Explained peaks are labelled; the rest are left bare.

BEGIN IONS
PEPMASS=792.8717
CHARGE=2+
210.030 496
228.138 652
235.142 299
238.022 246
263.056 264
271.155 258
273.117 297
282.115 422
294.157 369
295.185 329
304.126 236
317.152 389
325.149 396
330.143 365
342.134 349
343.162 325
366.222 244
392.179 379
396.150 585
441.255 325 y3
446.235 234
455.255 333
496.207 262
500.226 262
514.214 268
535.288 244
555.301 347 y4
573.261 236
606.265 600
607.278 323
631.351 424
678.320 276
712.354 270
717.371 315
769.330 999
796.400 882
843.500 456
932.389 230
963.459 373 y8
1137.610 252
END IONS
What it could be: {"ASSFTQSSFSNFFK": 0.60}
Precursor neutral mass: 1583.729 Da

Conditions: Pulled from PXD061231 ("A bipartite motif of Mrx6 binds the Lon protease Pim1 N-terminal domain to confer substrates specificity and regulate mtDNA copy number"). Sample from Saccharomyces cerevisiae. Conditions of this sample: material: mitochondria. Protein digestion was performed with trypsin. Acquired on impact II. Multiply charged fragments may be listed at their singly charged m/z, since the data were charge-deconvoluted.